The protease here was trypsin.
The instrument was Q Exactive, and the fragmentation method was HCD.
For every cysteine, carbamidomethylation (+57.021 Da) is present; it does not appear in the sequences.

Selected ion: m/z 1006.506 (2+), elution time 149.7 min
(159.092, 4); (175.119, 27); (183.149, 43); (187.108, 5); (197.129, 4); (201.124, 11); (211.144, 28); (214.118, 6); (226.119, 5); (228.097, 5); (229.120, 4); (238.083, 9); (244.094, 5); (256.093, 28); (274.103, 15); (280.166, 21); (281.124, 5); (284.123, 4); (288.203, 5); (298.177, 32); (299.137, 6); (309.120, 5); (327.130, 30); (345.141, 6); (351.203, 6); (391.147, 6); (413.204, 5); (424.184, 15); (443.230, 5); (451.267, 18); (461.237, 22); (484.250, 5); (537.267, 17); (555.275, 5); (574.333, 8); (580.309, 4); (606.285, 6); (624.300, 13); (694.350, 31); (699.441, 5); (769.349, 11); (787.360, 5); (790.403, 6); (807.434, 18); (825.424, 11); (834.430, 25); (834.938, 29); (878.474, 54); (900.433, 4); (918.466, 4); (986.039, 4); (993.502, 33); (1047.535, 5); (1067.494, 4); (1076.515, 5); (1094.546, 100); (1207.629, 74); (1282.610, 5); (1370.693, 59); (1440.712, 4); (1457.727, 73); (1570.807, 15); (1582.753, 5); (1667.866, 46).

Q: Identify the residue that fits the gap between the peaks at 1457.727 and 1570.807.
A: Peak-to-peak difference 113.080; matches leucine or isoleucine (L/I), residue mass 113.084.

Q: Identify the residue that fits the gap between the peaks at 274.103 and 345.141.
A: Difference 71.038, in line with alanine (A) (residue mass 71.037).

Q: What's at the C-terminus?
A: Arginine, written R.

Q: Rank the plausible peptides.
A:
#1 EGSAPLSYITDAINEYIR: 0.99

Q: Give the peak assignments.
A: {"175.119": "y1", "183.149": "internal PL-CO", "201.124": "internal LS", "211.144": "internal PL", "244.094": "internal NE", "256.093": "b3-H2O", "274.103": "b3", "280.166": "internal PLS-H2O", "288.203": "y2", "298.177": "internal PLS", "327.130": "b4-H2O", "345.141": "b4", "424.184": "b5-H2O", "451.267": "y3", "461.237": "internal PLSY", "537.267": "b6-H2O", "555.275": "b6", "580.309": "y4", "624.300": "b7-H2O", "694.350": "y5", "787.360": "b8-H2O", "790.403": "y6-NH3", "807.434": "y6", "825.424": "y14-H2O++", "834.430": "y14++", "834.938": "y14++ M+1", "878.474": "y7", "993.502": "y8", "1094.546": "y9", "1207.629": "y10", "1370.693": "y11", "1440.712": "y12-NH3", "1457.727": "y12", "1570.807": "y13", "1667.866": "y14"}

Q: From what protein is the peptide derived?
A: Uncharacterized protein (NEMVEDRAFT_v1g232211, A7RSI8), residues 171 to 188.